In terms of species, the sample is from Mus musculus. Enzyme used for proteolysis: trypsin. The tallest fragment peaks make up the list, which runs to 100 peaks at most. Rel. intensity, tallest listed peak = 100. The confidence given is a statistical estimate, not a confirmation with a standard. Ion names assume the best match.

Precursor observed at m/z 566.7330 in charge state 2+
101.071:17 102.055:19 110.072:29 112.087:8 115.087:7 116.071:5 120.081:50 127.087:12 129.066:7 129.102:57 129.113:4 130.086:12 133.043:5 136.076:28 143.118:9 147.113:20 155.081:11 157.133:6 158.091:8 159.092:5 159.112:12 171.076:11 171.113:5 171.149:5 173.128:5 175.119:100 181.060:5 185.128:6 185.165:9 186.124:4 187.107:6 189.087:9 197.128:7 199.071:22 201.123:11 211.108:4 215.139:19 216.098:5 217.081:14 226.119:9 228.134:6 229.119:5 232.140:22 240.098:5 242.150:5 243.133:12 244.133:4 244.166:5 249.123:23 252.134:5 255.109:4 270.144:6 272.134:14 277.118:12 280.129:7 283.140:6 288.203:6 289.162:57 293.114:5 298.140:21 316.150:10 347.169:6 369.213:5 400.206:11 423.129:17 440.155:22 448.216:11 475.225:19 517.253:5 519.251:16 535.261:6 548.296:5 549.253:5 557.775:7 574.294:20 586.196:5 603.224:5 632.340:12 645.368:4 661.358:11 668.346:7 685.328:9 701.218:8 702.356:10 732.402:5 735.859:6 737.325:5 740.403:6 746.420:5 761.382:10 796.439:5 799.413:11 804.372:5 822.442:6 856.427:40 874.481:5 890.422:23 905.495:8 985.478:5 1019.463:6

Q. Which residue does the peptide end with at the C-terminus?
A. Arginine (R)

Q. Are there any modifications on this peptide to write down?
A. Yes, it bears trioxidation on C7.

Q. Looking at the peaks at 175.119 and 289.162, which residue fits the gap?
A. A difference of 114.043 is observed; it matches asparagine (N), residue mass 114.043.

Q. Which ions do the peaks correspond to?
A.
175.119 y1 +R
289.162 y2 +N
440.155 y3 +C(triox)
603.224 y4 +Y
217.081 b2 +ES
316.150 b3 +V
158.091 y1-NH3
272.134 y2-NH3
423.129 y3-NH3
586.196 y4-NH3
701.218 y5-NH3
199.071 b2-H2O
298.140 b3-H2O
102.055 a1
189.087 a2
112.087 immonium R-NH3
129.113 immonium R
136.076 immonium Y

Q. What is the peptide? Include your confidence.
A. ESVVDYC(triox)NR [90%]

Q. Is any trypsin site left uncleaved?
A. It has none.

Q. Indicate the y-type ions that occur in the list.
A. y1, y2, y3 and y4.

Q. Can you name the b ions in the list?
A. b2 and b3.

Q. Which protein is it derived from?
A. Translocation protein SEC62 (Sec62, Q8BU14), residues 76 to 84.